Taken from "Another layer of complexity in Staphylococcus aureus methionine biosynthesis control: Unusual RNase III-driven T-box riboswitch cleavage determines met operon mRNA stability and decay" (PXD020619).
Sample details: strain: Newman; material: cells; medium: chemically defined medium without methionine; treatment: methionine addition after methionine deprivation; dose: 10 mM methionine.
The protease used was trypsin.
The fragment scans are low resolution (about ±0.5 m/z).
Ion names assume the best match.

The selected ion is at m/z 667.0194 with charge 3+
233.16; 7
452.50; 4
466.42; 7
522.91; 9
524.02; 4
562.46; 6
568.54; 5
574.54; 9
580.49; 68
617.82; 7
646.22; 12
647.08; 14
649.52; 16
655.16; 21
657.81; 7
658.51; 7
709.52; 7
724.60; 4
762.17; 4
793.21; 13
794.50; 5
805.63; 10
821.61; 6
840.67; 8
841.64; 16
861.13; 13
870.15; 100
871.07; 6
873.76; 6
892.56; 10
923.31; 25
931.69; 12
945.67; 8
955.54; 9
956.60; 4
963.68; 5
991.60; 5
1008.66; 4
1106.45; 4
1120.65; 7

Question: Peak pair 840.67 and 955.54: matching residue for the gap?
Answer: The residue matching the gap of 114.87 is aspartate (D), residue mass 115.03.

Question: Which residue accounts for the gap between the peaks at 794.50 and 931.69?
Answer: The observed gap, 137.19, agrees with the residue mass of histidine (H), 137.06.

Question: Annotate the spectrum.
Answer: y15^2 at 870.15 | b10^2 at 580.49 | b16^2 at 923.31 | y14^2 at 841.64 | y15-H2O^2 at 861.13 | y13^2 at 793.21 | b11^2 at 646.22 | b8 at 931.69 | b14^2 at 805.63 | y8 at 955.54 | b9^2 at 522.91 | y15-H2O^3 at 574.54 | y7 at 840.67 | y6 at 709.52 | a2 at 233.16 | b8^2 at 466.42 | b15^2 at 873.76 | y5 at 562.46 | b7 at 794.50 | y8 isotope at 956.60 | y12^2 at 724.60

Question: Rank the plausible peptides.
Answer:
  FIGPHLEHLDMFGDK[Label:13C(6)15N(2)]VK[Label:13C(6)15N(2)] [very strong]

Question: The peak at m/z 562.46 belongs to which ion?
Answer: The ion observed at m/z 562.46 is y5. It represents the last 5 residues (GDKVK), charge 1+.

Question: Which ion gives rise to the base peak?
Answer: m/z 870.15 corresponds to y15^2, i.e. the last 15 residues (GPHLEHLDMFGDKVK), charge 2+.

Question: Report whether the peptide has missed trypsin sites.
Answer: It has none.

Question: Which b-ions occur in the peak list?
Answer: b7, b8, b9, b10, b11, b14, b15 and b16.